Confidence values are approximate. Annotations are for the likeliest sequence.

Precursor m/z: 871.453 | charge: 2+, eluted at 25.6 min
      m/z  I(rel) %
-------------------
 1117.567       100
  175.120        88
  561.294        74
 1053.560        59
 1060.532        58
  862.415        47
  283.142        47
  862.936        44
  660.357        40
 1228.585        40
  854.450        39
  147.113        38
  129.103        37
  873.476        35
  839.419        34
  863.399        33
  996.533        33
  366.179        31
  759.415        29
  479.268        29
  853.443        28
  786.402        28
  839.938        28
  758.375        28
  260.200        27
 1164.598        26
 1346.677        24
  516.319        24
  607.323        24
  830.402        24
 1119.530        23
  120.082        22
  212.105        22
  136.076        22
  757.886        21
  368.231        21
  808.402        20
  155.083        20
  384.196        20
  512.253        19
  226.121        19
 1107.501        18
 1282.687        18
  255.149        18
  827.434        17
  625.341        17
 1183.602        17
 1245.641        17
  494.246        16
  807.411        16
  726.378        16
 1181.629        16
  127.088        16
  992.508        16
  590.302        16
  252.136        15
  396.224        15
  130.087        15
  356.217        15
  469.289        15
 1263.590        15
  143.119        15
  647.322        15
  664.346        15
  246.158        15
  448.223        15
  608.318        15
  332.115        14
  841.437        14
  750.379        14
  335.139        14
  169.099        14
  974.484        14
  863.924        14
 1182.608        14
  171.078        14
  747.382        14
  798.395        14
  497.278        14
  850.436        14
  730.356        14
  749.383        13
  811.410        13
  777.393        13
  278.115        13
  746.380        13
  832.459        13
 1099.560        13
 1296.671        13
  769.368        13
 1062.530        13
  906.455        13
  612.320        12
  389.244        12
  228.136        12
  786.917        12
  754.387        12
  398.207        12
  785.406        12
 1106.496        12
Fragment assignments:
  1117.567 y(11)+
  561.294 y(5)+
  1060.532 y(10)+
  283.142 GGPA internal
  862.936 precursor-NH3++
  660.357 y(6)+
  1228.585 y(12)-NH3+
  147.113 y(1)+
  129.103 y(1)-H2O+
  479.268 b(6)-H2O+
  786.402 y(16)++
  260.200 y(2)+
  1164.598 b(13)-NH3+
  1346.677 y(13)+
  607.323 b(7)-H2O+
  212.105 GGP internal
  757.886 y(15)++
  368.231 a(5)+
  226.121 GPA internal
  625.341 b(7)+
  1245.641 y(12)+
  396.224 b(5)+
  130.087 y(1)-NH3+
  143.119 a(2)+
  664.346 b(8)-H2O+
  608.318 b(7)-NH3+
  497.278 b(6)+
  749.383 y(15)-NH3++
  777.393 b(9)-H2O+
  1099.560 y(11)-H2O+
  389.244 y(3)+
  228.136 b(3)+
  398.207 PATQ internal
Candidates, best first: {"IGGPATQGP(ox)GMVVGDELK": "medium", "IGGPATQGPGM(ox)VVGDELK": "very low"}
The site of the modification is ambiguous.
Protein: Protein transport protein Sec23A (SEC23A, Q15436) | Taxon: Homo sapiens | Measured neutral mass: 1740.891 Da

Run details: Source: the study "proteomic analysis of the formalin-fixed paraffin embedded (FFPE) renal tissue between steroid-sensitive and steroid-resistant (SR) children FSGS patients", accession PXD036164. The analysed material came from Homo sapiens. Recorded for this sample: material: kidney biopsy, formalin-fixed paraffin-embedded; clinical group: focal segmental glomerulosclerosis (children). Protease used: trypsin. Which instrument and fragmentation? Q Exactive HF and HCD.